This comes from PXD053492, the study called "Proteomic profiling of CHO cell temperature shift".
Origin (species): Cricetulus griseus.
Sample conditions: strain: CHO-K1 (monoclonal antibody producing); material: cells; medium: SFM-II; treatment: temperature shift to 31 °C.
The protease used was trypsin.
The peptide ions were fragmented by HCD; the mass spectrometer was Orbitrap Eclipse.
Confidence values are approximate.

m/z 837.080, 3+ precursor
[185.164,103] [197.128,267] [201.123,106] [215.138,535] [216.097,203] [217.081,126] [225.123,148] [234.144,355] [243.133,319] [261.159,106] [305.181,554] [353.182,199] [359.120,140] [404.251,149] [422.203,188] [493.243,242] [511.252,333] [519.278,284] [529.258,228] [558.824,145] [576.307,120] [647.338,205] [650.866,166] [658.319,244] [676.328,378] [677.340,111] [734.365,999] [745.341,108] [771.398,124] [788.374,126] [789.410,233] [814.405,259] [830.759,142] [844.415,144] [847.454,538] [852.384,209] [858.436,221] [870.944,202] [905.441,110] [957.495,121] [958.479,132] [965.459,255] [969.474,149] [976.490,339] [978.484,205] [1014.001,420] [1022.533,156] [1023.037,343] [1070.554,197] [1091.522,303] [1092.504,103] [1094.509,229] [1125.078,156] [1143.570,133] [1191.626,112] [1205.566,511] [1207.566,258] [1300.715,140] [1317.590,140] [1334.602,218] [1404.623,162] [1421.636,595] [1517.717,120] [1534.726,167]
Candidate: EIQSAFISVLSENDELSQDVASK
Confidence in the match: almost certain, 99%
Alternative assignments: -
Monoisotopic mass: 2508.2231 Da
Matched intensity: 63%
Backbone bonds with an ion: 17 of 22
Protein match: Proteasome adapter and scaffold protein ECM29 (Ecpas, A0A9J7JAL6)
Protein positions: 985-1007
Observed mass: 2508.218 Da
Residues whose order the peaks leave open: E1-I2, Q3-A5, S8-V9, S22-K23
What each peak is: 201.123: IS internal | 215.138: a2 | 216.097: QS internal | 217.081: SE internal | 225.123: b2-18 | 234.144: y2 | 243.133: b2 | 261.159: FI internal | 305.181: y3 | 353.182: b3-18 | 359.120: END internal | 404.251: y4 | 511.252: b5-18 | 519.278: y5 | 529.258: b5 | 647.338: y6 | 658.319: b6-18 | 676.328: b6 | 734.365: y7 | 771.398: b7-18 | 789.410: b7 | 847.454: y8 | 858.436: b8-18 | 957.495: b9-18 | 958.479: b9-17 | 976.490: y9 | 1091.522: y10 | 1205.566: y11 | 1317.590: y12-17 | 1334.602: y12 | 1404.623: y13-17 | 1421.636: y13 | 1517.717: y14-17 | 1534.726: y14